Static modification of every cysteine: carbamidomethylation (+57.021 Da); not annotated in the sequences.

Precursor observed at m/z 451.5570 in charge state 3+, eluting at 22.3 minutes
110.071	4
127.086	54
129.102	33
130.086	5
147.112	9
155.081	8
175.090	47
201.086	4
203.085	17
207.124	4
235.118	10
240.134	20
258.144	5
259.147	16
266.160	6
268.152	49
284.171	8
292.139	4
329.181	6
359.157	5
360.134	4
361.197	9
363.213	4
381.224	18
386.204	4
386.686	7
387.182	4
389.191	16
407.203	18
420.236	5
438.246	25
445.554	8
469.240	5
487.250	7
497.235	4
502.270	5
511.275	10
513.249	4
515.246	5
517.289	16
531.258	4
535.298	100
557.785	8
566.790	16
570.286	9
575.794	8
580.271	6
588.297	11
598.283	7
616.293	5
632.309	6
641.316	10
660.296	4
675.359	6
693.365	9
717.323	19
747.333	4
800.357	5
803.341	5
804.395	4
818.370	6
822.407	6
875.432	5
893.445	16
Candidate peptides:
- AMEKAEGTPGPHK, probability 0.99
Mods: none; Chemical formula: C57H93N17O19S; Bonds covered: 12 of 12; From protein: Leucine-rich repeats and immunoglobulin-like domains protein 1 (LRIG1, Q96JA1); Residues: 910-922; Taxon: Homo sapiens; Order taken from the database: none
Peak assignments:
110.071	4 [immonium H]
127.086	54 [internal PG-CO]
129.102	33 [y(1)-H2O]
130.086	5 [y(1)-NH3]
147.112	9 [y(1)]
155.081	8 [internal PG]
175.090	47 [a(2)]
201.086	4 [internal AE]
203.085	17 [b(2)]
207.124	4 [internal PH-CO]
235.118	10 [internal PH]
240.134	20 [internal EK-H2O]
258.144	5 [internal EK]
259.147	16 [?]
266.160	6 [y(2)-H2O]
268.152	49 [y(5)^2]
284.171	8 [y(2)]
292.139	4 [internal GPH]
329.181	6 [internal EKA]
359.157	5 [internal AEGT]
360.134	4 [?]
361.197	9 [?]
363.213	4 [y(3)-H2O]
381.224	18 [y(3)]
386.204	4 [internal KAEG]
386.686	7 [?]
387.182	4 [?]
389.191	16 [internal PGPH]
407.203	18 [?]
420.236	5 [y(4)-H2O]
438.246	25 [y(4)]
445.554	8 [prec-H2O^3]
469.240	5 [?]
487.250	7 [?]
497.235	4 [?]
502.270	5 [y(10)-H2O^2]
511.275	10 [y(10)^2]
513.249	4 [b(5)-H2O]
515.246	5 [?]
517.289	16 [?]
531.258	4 [b(5)]
535.298	100 [y(5)]
557.785	8 [?]
566.790	16 [y(11)-H2O^2]
570.286	9 [?]
575.794	8 [y(11)^2]
580.271	6 [?]
588.297	11 [?]
598.283	7 [?]
616.293	5 [?]
632.309	6 [y(12)-H2O^2]
641.316	10 [y(12)^2]
660.296	4 [b(6)]
675.359	6 [y(7)-H2O]
693.365	9 [y(7)]
717.323	19 [b(7)]
747.333	4 [?]
800.357	5 [b(8)-H2O]
803.341	5 [?]
804.395	4 [y(8)-H2O]
818.370	6 [b(8)]
822.407	6 [y(8)]
875.432	5 [y(9)-H2O]
893.445	16 [y(9)]

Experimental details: Species sampled: Homo sapiens. The proteins were cleaved with trypsin. Fragmentation type: HCD.